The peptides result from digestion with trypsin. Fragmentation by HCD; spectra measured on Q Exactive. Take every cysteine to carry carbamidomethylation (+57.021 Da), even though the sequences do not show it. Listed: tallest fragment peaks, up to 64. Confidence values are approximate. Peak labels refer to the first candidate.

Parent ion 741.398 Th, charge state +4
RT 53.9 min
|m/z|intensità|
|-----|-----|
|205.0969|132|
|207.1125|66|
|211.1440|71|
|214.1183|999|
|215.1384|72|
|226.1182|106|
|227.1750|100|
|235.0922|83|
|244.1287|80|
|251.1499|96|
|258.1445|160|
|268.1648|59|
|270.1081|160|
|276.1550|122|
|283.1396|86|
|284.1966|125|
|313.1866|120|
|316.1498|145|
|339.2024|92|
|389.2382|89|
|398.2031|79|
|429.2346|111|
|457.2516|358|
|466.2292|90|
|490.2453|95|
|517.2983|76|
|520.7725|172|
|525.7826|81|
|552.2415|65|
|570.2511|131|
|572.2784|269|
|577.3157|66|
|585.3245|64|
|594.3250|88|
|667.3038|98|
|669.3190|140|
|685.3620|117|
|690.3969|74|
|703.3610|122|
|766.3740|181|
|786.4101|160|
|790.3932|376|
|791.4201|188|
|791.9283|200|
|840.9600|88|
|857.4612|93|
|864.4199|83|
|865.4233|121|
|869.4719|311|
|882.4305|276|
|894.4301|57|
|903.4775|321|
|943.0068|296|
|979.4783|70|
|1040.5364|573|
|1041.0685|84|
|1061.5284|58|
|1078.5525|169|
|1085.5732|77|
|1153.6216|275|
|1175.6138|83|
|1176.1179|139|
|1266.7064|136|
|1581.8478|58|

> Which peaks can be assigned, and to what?
- 276.1550: y2
- 389.2382: y3
- 517.2983: y4
- 703.3610: y6
- 790.3932: y7
- 903.4775: y8
- 1040.5364: y9
- 520.7725: y9^2
- 1153.6216: y10
- 577.3157: y10^2
- 1266.7064: y11
- 690.3969: y12^2
- 1581.8478: y14
- 791.4201: y14^2
- 840.9600: y15^2
- 869.4719: y16^2
- 943.0068: y17^2
- 1041.0685: y19^2
- 1175.6138: y22^2
- 214.1183: b2
- 313.1866: b3
- 882.4305: b9
- 979.4783: b10
- 490.2453: b10^2
- 1078.5525: b11
- 258.1445: y2-H2O
- 864.4199: b9-H2O
- 1061.5284: b11-NH3
- 205.0969: internal FG
- 227.1750: internal LL
- 244.1287: internal DK
- 251.1499: internal IH
- 270.1081: internal PGD
- 316.1498: internal SDL
- 398.2031: internal GDKP
- 429.2346: internal SDLL
- 466.2292: internal PGDPV
- 791.9283: y14^2+i
- 1176.1179: y22^2+i

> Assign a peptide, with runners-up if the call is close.
VNVGDKPGDPVFGVSDLLIHLSGEQLEK
Posterior probability: 0.99

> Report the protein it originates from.
M18 family aminopeptidase (ROSINTL182_05102, C7G5E4), residues 162 to 189; the same sequence is also encoded elsewhere (other genes: 1).

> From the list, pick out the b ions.
b2, b3, b9, b10 and b11.

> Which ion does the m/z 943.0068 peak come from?
Peak at m/z 943.0068, assigned y17^2: the last 17 residues (FGVSDLLIHLSGEQLEK), charge 2+.